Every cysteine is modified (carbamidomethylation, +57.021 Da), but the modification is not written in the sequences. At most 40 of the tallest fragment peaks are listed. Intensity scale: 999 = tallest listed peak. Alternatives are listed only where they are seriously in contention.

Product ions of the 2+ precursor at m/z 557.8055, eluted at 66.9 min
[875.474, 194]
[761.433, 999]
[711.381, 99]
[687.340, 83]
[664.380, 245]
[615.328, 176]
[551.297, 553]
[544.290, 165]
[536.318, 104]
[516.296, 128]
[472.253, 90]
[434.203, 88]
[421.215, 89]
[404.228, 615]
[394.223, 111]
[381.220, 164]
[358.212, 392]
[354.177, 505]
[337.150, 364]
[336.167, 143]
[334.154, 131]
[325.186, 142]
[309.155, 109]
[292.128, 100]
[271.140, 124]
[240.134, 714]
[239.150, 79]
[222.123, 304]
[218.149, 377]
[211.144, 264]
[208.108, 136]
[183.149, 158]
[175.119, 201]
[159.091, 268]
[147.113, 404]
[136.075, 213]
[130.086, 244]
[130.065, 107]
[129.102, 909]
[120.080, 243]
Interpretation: [Gln->pyro-Glu]-QKNPLFWAK
How sure: 0.99
Other candidates: none
Mods: cyclisation to pyroglutamate on the N-terminus
Calculated monoisotopic mass: 1113.5971 Da
Precursor error: -0.6 ppm
Intensity explained: 85%
Precursor neutral mass: 1113.596 Da
Stretches of unproven order: Q1-K2
Peak annotations:
m/z 120.080: immonium F
m/z 129.102: y1-H2O
m/z 130.086: y1-NH3
m/z 147.113: y1
m/z 159.091: immonium W
m/z 183.149: int PL-CO
m/z 211.144: int PL
m/z 218.149: y2
m/z 222.123: b2-H2O
m/z 240.134: b2
m/z 325.186: int NPL
m/z 334.154: int FW
m/z 336.167: b3-H2O
m/z 337.150: b3-NH3
m/z 354.177: b3
m/z 358.212: int PLF
m/z 381.220: y6^2
m/z 404.228: y3
m/z 434.203: b4-NH3
m/z 472.253: int NPLF
m/z 544.290: int PLFW
m/z 551.297: y4
m/z 615.328: int PLFWA
m/z 664.380: y5
m/z 711.381: b6
m/z 761.433: y6
m/z 875.474: y7

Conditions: Sample origin: Homo sapiens. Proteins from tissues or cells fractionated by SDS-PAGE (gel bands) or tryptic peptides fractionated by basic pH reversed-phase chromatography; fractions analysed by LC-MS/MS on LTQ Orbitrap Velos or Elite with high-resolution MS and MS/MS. The peptide ions were fragmented by HCD.